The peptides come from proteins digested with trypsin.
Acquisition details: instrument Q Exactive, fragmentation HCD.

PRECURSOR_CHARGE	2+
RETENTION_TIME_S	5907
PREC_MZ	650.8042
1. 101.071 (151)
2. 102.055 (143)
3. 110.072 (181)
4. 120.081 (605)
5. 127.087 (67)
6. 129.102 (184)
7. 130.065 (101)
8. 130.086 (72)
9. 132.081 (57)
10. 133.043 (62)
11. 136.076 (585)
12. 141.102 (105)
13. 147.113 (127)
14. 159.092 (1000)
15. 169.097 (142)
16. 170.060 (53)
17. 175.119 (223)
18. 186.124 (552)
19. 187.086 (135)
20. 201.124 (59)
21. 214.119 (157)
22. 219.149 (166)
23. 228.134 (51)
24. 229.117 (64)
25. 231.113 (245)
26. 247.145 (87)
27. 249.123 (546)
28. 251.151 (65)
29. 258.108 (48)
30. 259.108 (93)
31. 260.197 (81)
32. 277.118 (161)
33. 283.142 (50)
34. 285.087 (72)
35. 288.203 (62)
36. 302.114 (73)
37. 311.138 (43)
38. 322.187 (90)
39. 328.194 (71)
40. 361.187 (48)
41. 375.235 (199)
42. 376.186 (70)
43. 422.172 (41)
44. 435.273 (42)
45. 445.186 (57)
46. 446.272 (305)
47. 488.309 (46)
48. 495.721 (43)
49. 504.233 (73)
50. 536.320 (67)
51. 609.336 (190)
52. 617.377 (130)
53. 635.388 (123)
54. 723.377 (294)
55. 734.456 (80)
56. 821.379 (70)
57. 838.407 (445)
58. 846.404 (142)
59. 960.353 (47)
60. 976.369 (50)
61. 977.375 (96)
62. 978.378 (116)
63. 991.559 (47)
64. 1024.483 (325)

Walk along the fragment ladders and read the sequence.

From precursor m/z 650.8042 and charge 2+, the neutral mass comes to 1299.594 Da.

From the C-terminus, the y series, with water plus one proton (19.018) as its origin:
y1 175.119: +156.101 = R
y2 288.203: +113.084 = L/I
y3 375.235: +87.032 = S
y4 446.272: +71.037 = A
y5 609.336: +163.064 = Y
y6 723.377: +114.041 = N
y7 838.407: +115.030 = D
y8 1024.483: +186.076 = W
From the end of the y ladder to the whole peptide (MH+): 276.12 = perhaps E + F (order unknown)

Reading, N- to C-terminus: [276.12]WDNYASLR (unresolved stretches are given as masses). L stands for leucine or isoleucine, which have the same mass.

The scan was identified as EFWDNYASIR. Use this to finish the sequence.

Gap 276.12 -> EF (276.111)
Total: 1299.588 Da calculated, 1299.594 Da from the precursor.

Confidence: very high, 99%
Interpreted peaks: {"Imm-W": 159.092, "Imm-F": 120.081, "Imm-Y": 136.076, "a2": 249.123, "y7": 838.407, "y8": 1024.483, "y4": 446.272, "y6": 723.377, "y1": 175.119, "y3": 375.235, "y5": 609.336, "b2": 277.118, "a1": 102.055, "b2-H2O": 259.108, "y8-NH3^2+": 504.233, "int WD": 302.114, "y7-NH3": 821.379, "y2": 288.203, "int SI": 201.124, "b3-H2O": 445.186}